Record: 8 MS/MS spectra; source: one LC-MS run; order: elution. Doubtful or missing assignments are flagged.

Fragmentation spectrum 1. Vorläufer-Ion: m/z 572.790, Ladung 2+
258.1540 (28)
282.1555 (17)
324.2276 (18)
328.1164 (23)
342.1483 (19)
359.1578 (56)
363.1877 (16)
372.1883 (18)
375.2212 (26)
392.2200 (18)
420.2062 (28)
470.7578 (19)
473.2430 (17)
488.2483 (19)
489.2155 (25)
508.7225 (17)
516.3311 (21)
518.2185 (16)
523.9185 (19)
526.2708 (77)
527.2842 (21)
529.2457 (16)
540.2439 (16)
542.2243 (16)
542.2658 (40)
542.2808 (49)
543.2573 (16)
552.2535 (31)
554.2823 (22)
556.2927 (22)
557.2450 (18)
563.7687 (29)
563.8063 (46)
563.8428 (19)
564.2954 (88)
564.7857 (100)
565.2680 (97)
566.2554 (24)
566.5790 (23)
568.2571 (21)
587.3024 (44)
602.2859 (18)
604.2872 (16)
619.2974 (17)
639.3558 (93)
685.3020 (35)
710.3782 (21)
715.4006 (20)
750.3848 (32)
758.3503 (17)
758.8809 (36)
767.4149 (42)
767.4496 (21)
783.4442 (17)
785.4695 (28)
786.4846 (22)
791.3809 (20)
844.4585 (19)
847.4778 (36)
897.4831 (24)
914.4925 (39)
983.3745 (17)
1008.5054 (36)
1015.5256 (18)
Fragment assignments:
- 526.2708: y5
- 639.3558: y6
- 767.4149: y7
- 914.4925: y8
- 619.2974: b5
- 750.3848: y7-NH3
- 602.2859: b5-NH3
Proposed sequence: TEFQLAGNHK
Confidence: 0.90
PTMs: none | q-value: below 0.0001
Probably co-isolated: KDDPILVSEK (2+, m/z 572.32): b3 359.1578, y3 363.1877, y7 785.4695, y9 1015.5256

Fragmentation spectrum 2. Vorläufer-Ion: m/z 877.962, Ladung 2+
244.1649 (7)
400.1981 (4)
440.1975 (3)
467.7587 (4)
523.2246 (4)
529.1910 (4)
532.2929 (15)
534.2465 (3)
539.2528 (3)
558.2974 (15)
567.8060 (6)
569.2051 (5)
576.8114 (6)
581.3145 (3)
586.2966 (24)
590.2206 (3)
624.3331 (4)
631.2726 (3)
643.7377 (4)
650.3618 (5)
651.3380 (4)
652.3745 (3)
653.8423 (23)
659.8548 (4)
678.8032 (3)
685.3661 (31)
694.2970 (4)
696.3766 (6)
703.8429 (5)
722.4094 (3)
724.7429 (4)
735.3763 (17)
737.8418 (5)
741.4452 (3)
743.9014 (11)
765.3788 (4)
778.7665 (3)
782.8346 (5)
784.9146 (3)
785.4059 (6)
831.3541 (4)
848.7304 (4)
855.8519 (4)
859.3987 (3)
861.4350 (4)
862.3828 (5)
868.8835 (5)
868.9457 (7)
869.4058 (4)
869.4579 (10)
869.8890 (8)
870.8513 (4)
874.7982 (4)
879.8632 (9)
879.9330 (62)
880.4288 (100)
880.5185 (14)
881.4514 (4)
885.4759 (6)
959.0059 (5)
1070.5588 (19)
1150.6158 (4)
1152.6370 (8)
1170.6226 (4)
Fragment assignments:
- 244.1649: y2
- 885.4759: y8
- 1070.5588: y11
- 653.8423: y13²⁺
- 735.3763: y14²⁺
- 784.9146: y15²⁺
- 586.2966: b5
- 685.3661: b6
- 400.1981: internal-VYH
Proposed sequence: SVVYHVGGATLQQGNPK
Confidence: 0.90
PTMs: none | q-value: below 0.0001 | Protein: Glycosyl transferase family protein (NU08_4149, A0A444VTC2)

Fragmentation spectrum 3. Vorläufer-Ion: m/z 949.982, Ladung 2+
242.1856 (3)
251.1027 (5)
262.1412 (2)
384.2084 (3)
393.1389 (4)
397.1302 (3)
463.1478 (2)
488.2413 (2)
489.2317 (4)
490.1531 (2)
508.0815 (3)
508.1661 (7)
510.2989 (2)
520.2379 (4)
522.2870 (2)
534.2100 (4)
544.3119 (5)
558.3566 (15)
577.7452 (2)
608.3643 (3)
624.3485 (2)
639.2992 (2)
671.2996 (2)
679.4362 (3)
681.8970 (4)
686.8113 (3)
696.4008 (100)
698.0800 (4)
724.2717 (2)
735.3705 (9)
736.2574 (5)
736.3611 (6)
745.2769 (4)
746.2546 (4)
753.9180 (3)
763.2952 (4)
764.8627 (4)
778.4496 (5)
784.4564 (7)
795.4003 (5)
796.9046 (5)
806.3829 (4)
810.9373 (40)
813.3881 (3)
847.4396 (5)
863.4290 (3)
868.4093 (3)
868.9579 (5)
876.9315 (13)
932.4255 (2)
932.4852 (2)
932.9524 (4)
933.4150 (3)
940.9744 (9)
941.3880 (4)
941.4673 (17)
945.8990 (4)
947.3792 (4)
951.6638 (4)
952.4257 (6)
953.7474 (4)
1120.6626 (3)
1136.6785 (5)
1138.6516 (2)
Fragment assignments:
- 558.3566: y5
- 784.4564: y7
- 1136.6785: y10
- 696.4008: y13²⁺
- 753.9180: y14²⁺
- 810.9373: y15²⁺
- 393.1389: b3
- 508.1661: b4
- 763.2952: b7
- 671.2996: b12²⁺
- 876.9315: b16²⁺
- 242.1856: y2-H2O
- 490.1531: b4-H2O
- 745.2769: b7-H2O
- 746.2546: b7-NH3
- 941.3880: b9-H2O
- 868.4093: b16-NH3²⁺
- 251.1027: a2
- 940.9744: precursor-H2O²⁺
- 941.4673: precursor-NH3²⁺
Proposed sequence: YDNDPSAPVRPEQGLLK
Confidence: 0.90
PTMs: none | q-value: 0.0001

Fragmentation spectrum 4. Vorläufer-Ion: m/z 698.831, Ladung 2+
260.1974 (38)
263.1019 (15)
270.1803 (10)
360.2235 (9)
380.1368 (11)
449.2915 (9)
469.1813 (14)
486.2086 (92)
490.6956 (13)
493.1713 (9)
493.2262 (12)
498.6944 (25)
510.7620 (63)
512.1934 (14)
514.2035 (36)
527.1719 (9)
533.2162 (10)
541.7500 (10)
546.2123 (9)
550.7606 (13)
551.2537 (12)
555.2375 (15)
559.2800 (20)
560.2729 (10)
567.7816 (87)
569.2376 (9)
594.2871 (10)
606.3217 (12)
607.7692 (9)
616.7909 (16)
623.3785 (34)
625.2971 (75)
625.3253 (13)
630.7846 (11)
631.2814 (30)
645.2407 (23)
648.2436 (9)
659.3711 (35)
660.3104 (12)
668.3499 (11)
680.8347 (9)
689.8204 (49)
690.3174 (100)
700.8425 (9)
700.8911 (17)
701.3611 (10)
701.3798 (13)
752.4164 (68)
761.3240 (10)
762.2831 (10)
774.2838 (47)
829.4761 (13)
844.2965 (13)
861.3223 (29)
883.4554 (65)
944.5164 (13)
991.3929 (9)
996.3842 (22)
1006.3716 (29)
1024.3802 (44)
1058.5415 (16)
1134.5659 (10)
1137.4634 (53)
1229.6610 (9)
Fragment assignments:
- 260.1974: y2
- 623.3785: y5
- 752.4164: y6
- 883.4554: y7
- 510.7620: y8²⁺
- 1134.5659: y9
- 567.7816: y9²⁺
- 625.2971: y10²⁺
- 263.1019: b2
- 514.2035: b4
- 645.2407: b5
- 774.2838: b6
- 861.3223: b7
- 1024.3802: b8
- 1137.4634: b9
- 569.2376: b9²⁺
- 616.7909: y10-NH3²⁺
- 844.2965: b7-NH3
- 1006.3716: b8-H2O
- 486.2086: a4
- 996.3842: a8
- 689.8204: precursor-H2O²⁺
- 690.3174: precursor-NH3²⁺
- 493.2262: internal-ESYL
- 512.1934: internal-NHME
Proposed sequence: FDNHMESYLLK
Confidence: 0.99
PTMs: none | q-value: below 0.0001

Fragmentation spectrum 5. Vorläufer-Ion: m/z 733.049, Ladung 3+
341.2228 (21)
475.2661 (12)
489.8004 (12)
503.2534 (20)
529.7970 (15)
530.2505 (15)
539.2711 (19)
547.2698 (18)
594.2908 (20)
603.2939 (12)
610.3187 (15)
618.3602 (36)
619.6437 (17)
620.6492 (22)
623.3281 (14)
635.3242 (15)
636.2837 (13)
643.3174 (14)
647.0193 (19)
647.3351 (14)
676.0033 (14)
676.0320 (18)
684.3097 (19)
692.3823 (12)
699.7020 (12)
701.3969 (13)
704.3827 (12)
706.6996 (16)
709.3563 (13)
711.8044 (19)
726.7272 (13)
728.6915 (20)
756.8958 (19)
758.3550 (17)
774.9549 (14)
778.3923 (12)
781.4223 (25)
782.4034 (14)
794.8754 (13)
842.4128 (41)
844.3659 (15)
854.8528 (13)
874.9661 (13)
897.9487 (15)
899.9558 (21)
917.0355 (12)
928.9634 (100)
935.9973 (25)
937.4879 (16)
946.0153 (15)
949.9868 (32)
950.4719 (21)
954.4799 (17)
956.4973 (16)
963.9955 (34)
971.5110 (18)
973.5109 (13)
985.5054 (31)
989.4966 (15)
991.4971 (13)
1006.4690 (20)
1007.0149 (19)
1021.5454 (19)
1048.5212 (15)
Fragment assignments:
- 618.3602: y5
- 781.4223: y6
- 928.9634: y15²⁺
- 619.6437: y15³⁺
- 985.5054: y16²⁺
Proposed sequence: NIIPTFKEDQVMYPFVQK
Confidence: 0.60

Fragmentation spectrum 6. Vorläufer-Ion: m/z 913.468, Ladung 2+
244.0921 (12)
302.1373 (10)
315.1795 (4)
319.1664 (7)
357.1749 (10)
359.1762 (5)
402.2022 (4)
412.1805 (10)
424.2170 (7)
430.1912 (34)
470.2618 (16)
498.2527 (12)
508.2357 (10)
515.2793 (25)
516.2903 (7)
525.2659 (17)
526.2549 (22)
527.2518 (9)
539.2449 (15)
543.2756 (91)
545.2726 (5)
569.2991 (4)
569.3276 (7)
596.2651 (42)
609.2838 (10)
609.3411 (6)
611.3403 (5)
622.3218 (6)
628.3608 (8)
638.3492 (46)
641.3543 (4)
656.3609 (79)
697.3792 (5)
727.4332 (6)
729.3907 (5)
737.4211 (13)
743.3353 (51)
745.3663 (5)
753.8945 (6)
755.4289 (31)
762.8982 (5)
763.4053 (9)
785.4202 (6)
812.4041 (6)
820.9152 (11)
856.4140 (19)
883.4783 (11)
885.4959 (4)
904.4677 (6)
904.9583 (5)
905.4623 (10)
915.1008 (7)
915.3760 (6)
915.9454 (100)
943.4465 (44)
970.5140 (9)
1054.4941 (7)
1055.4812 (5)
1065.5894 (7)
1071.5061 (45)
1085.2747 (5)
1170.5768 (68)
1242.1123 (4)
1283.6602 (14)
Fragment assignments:
- 424.2170: y3
- 539.2449: y4
- 596.2651: y5
- 743.3353: y6
- 856.4140: y7
- 943.4465: y8
- 1071.5061: y9
- 1170.5768: y10
- 1283.6602: y11
- 762.8982: y13²⁺
- 302.1373: b3
- 430.1912: b4
- 543.2756: b5
- 656.3609: b6
- 755.4289: b7
- 883.4783: b8
- 970.5140: b9
- 1054.4941: y9-NH3
- 527.2518: y9-H2O²⁺
- 753.8945: y13-H2O²⁺
- 412.1805: b4-H2O
- 525.2659: b5-H2O
- 526.2549: b5-NH3
- 638.3492: b6-H2O
- 737.4211: b7-H2O
- 1065.5894: b10-H2O
- 515.2793: a5
- 628.3608: a6
- 727.4332: a7
- 904.4677: precursor-H2O²⁺
- 904.9583: precursor-NH3²⁺
- 244.0921: internal-DQ
- 357.1749: internal-DQL
- 470.2618: internal-DQLI
- 905.4623: precursor-NH3²⁺ 13C
Proposed sequence: SVDQLIVQSLFGDNYK
Confidence: 0.99
PTMs: none | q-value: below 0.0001

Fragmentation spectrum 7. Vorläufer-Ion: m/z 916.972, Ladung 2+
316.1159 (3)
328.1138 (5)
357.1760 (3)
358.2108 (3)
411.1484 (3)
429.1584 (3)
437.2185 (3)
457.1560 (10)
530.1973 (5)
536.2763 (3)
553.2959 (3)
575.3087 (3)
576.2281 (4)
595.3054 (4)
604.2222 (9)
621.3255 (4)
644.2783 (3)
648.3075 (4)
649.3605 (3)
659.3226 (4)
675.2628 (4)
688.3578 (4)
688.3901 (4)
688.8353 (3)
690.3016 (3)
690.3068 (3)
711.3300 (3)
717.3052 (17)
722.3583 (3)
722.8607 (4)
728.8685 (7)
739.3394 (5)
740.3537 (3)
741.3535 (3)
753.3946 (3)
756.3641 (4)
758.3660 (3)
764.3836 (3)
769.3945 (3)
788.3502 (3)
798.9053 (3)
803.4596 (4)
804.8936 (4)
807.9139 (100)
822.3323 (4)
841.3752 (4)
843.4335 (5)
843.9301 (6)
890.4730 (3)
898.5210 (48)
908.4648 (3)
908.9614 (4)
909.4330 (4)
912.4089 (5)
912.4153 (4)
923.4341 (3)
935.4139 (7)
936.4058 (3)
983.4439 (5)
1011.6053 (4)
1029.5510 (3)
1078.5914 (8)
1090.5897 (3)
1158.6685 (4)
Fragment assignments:
- 575.3087: y5
- 688.3901: y6
- 898.5210: y8
- 1011.6053: y9
- 1158.6685: y10
- 807.9139: y14²⁺
- 843.4335: y15²⁺
- 675.2628: b6
- 822.3323: b7
- 935.4139: b8
- 798.9053: y14-H2O²⁺
- 908.4648: precursor-NH3²⁺
- 316.1159: internal-EDA
- 328.1138: internal-PDD
- 358.2108: internal-FLP
- 457.1560: internal-PDDE
- 604.2222: internal-PDDEF
- 717.3052: internal-PDDEFL
- 843.9301: y15²⁺ 13C
- 908.9614: precursor-NH3²⁺ 13C
Proposed sequence: FAPDDEFLPLLEDALK
Confidence: 0.90
PTMs: none | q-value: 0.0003

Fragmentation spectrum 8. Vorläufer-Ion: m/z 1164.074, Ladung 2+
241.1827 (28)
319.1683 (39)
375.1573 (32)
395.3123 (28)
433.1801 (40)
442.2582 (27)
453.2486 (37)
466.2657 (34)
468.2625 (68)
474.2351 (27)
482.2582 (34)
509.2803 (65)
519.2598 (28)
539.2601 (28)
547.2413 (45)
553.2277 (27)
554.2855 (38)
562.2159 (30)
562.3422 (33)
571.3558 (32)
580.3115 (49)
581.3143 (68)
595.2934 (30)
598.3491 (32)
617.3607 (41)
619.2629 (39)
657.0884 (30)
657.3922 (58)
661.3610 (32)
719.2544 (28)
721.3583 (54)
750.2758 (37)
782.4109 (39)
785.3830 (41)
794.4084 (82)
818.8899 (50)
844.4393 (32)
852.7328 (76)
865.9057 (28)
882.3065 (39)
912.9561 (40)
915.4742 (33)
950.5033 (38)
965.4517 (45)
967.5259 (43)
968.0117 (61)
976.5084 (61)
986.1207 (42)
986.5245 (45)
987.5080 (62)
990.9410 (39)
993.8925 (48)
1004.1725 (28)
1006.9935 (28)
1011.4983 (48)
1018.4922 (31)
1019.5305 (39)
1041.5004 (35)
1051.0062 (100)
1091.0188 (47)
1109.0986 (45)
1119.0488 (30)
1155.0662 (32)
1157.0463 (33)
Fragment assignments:
- 466.2657: y4
- 580.3115: y6
- 794.4084: y8
- 1018.4922: y10
- 1006.9935: y19²⁺
- 598.3491: b7
- 976.5084: b11
- 1091.0188: b22²⁺
- 661.3610: y7-H2O
- 1041.5004: y20-H2O²⁺
- 1155.0662: precursor-H2O²⁺
Proposed sequence: GGLSLGLSGFSFWSHDVGGFATK
Confidence: 0.90
PTMs: none | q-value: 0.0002

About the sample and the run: The sample was obtained from Flavobacterium sp. F52. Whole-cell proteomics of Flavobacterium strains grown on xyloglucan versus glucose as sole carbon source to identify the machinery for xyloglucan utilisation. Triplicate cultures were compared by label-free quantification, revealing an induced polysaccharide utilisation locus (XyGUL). Sample conditions: strain: DSM2064 (UW101); material: whole cells; medium: minimal A medium with xyloglucan. The peptides result from digestion with trypsin. Analysis was carried out on Orbitrap Fusion.